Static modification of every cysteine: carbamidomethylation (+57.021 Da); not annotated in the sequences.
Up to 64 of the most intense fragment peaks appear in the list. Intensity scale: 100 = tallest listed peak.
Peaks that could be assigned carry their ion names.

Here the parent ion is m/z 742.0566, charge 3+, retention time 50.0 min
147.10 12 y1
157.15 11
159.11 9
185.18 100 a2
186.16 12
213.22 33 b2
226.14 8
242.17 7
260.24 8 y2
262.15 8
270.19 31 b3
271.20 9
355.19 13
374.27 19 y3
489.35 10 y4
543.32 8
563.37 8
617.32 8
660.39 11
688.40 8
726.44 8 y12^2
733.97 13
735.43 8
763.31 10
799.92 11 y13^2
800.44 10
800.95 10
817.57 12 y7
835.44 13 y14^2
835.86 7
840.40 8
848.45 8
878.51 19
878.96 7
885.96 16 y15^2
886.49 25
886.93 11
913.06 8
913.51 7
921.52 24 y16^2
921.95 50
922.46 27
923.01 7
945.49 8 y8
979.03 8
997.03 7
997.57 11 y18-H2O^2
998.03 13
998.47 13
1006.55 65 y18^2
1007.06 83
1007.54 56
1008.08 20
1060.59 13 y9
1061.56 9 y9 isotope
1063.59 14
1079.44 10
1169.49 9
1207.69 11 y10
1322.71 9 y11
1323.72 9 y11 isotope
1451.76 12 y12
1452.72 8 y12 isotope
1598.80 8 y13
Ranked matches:
  VIGIATAFEDFDKNTLDNLK (99%)
PTMs: none
Theoretical neutral mass: 2223.1423 Da
Error: +2.5 ppm
Intensity explained: 44%
Backbone bonds with an ion: 16 of 19
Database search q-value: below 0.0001
From protein: Alkyl hydroperoxide reductase/ Thiol specific antioxidant/ Mal allergen (Nmar_1252, A9A1G9)
Residues: 67-86
Measured neutral mass: 2223.148 Da

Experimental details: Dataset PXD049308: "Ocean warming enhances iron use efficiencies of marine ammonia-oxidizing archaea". Biological source: Nitrosopumilus maritimus SCM1. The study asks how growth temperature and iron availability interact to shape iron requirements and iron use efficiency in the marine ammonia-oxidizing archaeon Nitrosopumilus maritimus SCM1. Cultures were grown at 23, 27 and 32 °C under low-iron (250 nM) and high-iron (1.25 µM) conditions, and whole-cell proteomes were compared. Experimental condition: strain: SCM1; material: whole cells; medium: trace metal clean medium with 1 mM ammonia. Digested with trypsin. The instrument used was Orbitrap Fusion. The fragment scans are low resolution (about ±0.5 m/z).